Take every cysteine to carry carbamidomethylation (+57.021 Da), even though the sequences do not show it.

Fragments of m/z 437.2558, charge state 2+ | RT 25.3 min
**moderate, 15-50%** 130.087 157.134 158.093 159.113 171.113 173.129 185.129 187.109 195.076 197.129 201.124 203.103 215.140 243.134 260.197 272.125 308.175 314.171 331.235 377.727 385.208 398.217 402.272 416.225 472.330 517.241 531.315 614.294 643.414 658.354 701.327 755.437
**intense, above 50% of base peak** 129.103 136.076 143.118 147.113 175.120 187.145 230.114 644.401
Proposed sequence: TQLQ[Deamidated]AAIK
Confidence: 99%
Other possibilities: none found
Elemental formula: C38H68N10O13
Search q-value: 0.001
Order taken from the database: T1-Q2
Peak assignments:
m/z 147.11: y1
m/z 260.20: y2
m/z 331.24: y3
m/z 402.27: y4
m/z 531.32: y5
m/z 644.40: y6
m/z 230.11: b2
m/z 129.10: y1-H2O
m/z 130.09: y1-NH3
m/z 755.44: y7-NH3
m/z 272.13: int. Q[Deamidated]AA
m/z 314.17: int. LQ[Deamidated]A
m/z 385.21: int. LQ[Deamidated]AA

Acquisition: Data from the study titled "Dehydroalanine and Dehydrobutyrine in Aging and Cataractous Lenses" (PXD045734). The specimen is from Homo sapiens. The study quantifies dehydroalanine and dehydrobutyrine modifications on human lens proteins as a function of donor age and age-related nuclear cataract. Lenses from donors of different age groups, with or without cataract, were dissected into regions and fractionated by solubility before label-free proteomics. Recorded for this sample: material: lens fiber cells; extract: urea-insoluble fraction. The proteins underwent trypsin digestion. Fragment spectra were generated by HCD and measured on Q Exactive.